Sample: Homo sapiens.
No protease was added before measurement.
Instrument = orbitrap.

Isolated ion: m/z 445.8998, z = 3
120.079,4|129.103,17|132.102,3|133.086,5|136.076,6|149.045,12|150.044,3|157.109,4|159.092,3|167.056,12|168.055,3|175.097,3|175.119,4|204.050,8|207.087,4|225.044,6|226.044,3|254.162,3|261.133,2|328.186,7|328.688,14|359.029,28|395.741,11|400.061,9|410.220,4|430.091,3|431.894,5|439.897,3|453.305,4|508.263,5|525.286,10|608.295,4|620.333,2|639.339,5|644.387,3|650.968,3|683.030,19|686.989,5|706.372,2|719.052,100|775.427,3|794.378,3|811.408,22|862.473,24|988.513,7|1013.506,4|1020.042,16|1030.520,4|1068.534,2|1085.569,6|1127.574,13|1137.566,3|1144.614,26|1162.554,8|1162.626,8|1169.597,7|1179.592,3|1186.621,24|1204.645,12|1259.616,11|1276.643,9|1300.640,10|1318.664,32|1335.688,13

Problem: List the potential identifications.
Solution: RPRDWYRRM
P(correct): 0.99

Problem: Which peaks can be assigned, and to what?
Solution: {"immonium Y": 136.076, "immonium W": 159.092, "b2": 254.162, "prec-H2O+++": 439.897, "b4-NH3": 508.263, "b4": 525.286, "y4-NH3": 608.295, "y5-NH3": 794.378, "y5": 811.408, "b7-NH3": 1013.506, "b7": 1030.520, "y8-NH3": 1162.554, "b8-NH3": 1169.597, "y8": 1179.592, "b8": 1186.621, "prec": 1335.688}

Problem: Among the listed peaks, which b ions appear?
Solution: b2, b4, b7 and b8.